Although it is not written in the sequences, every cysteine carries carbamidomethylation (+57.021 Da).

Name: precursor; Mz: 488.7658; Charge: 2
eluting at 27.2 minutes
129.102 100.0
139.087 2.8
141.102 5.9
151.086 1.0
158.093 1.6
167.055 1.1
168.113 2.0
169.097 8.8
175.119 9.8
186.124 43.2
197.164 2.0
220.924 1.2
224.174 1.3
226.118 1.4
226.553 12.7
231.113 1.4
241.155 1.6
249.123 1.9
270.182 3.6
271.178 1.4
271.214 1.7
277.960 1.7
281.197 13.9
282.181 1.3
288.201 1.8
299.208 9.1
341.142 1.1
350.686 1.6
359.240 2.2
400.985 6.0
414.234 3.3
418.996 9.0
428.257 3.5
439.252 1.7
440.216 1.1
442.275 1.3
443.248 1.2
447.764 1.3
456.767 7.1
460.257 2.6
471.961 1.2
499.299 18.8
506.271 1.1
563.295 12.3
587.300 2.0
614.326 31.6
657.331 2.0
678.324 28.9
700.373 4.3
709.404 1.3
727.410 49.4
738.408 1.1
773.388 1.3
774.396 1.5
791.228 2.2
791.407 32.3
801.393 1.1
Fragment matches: 158.093 [y1-NH3]; 168.113 [b2-H2O]; 169.097 [b2-NH3]; 175.119 [y1]; 186.124 [b2]; 271.178 [y2-NH3]; 271.214 [a3]; 281.197 [b3-H2O]; 282.181 [b3-NH3]; 288.201 [y2]; 299.208 [b3]; 359.240 [y3]; 414.234 [b4]; 428.257 [y8-CH4SO²⁺]; 442.275 [y4-CH4SO]; 456.767 [precursor-CH4SO²⁺]; 460.257 [y8²⁺]; 499.299 [y5-CH4SO]; 506.271 [y4]; 563.295 [y5]; 614.326 [y6-CH4SO]; 678.324 [y6]; 727.410 [y7-CH4SO]; 791.407 [y7]
Candidate: GKLDGM[Oxidation]ALR
How sure: very strong
Not ruled out: none close
PTMs: oxidation on M6 | Chemical formula: C40H73N13O13S | Calculated monoisotopic mass: 975.5172 Da | Bond coverage: 8 of 8 | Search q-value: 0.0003 | Source protein: Glyceraldehyde-3-phosphate dehydrogenase (SAMN02745226_01588, A0A1M7T5U4) | Species: Fervidobacterium gondwanense | Precursor neutral mass: 975.517 Da

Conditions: Source species: Fervidobacterium gondwanense DSM 13020. Conditions of this sample: strain: DSM 13020; genome: CP126501. Proteins were proteolysed with trypsin. Spectra were acquired on Orbitrap Exploris 480.